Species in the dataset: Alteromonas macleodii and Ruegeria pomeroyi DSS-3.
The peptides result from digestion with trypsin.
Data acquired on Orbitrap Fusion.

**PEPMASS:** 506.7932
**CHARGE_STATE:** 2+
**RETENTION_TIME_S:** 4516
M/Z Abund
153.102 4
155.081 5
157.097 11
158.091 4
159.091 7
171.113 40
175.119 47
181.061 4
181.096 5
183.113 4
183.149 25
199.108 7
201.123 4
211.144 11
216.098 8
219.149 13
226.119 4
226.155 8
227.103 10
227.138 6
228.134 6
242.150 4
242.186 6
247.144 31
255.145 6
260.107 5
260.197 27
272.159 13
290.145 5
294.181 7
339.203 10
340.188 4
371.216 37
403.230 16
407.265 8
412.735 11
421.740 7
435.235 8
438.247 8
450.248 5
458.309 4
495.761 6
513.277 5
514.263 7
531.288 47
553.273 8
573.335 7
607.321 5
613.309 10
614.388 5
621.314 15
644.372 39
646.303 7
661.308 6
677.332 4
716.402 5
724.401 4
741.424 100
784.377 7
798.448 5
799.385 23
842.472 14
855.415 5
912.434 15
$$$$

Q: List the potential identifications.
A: {"GLTPLQLDR": "high, 99%"}

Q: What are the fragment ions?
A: 175.12 y(1), 290.15 y(2), 403.23 y(3), 531.29 y(4), 644.37 y(5), 741.42 y(6), 371.22 y(6)++, 842.47 y(7), 421.74 y(7)++, 171.11 b(2), 272.16 b(3), 158.09 y(1)-NH3, 513.28 y(4)-H2O, 514.26 y(4)-NH3, 724.40 y(6)-NH3, 412.74 y(7)-H2O++, 153.10 b(2)-H2O, 181.10 internal-TP-H2O, 183.15 internal-PL-CO, 199.11 internal-TP, 211.14 internal-PL, 242.15 internal-LQ, 339.20 internal-PLQ